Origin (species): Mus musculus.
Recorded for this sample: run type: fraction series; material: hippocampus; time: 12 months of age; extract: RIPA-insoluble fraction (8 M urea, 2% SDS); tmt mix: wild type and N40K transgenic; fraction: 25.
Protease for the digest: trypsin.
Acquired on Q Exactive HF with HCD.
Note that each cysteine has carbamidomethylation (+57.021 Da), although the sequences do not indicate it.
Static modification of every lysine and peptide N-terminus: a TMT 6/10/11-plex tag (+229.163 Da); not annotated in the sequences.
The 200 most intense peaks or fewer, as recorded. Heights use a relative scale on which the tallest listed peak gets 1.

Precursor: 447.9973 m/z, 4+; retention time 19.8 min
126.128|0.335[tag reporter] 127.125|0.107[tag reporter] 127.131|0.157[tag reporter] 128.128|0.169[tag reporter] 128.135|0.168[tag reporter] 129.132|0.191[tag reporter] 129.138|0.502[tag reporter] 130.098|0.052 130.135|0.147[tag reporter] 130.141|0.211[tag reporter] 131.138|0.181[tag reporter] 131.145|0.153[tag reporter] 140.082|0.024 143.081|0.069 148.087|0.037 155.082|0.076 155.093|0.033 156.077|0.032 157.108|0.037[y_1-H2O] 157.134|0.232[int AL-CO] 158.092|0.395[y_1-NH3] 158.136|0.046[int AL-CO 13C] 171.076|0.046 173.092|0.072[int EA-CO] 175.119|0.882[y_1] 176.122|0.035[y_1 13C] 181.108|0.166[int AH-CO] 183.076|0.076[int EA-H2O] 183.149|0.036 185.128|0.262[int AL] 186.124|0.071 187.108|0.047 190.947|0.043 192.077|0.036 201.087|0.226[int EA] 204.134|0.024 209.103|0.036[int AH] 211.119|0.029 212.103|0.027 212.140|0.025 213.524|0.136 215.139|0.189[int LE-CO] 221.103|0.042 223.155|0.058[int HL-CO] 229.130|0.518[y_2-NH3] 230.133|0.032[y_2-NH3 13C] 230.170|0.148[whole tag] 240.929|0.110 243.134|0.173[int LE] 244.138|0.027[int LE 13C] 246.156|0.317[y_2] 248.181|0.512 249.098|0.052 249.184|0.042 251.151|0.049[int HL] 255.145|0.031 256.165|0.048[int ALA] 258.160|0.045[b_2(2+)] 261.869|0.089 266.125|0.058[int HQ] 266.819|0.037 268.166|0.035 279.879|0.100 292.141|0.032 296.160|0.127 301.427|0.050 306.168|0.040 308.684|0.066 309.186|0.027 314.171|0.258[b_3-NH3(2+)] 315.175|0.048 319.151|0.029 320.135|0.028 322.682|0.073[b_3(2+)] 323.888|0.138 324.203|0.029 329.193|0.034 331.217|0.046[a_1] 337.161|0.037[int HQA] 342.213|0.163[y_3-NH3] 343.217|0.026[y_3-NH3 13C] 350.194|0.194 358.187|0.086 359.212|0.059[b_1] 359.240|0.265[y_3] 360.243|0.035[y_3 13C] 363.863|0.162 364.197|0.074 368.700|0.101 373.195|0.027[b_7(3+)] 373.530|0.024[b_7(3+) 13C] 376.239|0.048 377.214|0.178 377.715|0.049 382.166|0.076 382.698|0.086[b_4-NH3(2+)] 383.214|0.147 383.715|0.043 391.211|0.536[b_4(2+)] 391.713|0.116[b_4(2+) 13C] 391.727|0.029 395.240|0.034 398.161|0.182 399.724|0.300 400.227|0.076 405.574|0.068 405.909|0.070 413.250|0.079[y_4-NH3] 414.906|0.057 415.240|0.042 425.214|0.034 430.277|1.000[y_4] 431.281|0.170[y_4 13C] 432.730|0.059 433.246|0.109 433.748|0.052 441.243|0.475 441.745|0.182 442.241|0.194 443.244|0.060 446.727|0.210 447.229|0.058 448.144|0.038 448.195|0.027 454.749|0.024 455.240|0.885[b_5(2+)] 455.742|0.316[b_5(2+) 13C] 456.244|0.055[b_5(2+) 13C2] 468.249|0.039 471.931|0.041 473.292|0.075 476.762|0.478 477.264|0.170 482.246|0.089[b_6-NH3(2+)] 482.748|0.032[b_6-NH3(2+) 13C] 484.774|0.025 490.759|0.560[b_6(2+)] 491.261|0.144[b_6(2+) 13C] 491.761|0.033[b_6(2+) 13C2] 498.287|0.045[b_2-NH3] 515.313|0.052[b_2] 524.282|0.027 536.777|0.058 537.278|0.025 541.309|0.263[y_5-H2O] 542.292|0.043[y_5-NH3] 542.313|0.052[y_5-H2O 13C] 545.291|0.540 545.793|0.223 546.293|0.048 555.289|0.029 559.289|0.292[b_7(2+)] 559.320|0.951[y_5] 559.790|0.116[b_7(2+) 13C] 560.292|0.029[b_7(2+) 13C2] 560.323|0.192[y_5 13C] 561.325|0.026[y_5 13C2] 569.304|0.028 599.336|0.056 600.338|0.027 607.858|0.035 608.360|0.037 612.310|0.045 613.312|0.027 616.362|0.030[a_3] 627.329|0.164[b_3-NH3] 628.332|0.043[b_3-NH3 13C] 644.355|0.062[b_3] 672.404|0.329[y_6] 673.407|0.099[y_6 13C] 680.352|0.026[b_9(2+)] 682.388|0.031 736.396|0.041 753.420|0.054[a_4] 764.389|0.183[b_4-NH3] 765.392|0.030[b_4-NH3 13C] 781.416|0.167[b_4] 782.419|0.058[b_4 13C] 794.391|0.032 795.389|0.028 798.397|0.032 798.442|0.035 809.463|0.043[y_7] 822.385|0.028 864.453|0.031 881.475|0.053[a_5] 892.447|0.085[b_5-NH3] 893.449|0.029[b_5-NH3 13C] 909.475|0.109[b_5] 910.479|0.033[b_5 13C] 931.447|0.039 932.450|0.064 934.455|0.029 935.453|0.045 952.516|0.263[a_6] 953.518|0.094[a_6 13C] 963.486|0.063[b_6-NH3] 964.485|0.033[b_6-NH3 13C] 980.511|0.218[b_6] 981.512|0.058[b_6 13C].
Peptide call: EREHQAHLEALAR (prob. 99%)
Molecular formula: C73[13C]4H126N25[15N]O23
Theoretical neutral mass: 1787.9594 Da
Precursor error: +0.4 ppm
Species: Mus musculus
Observed mass: 1787.960 Da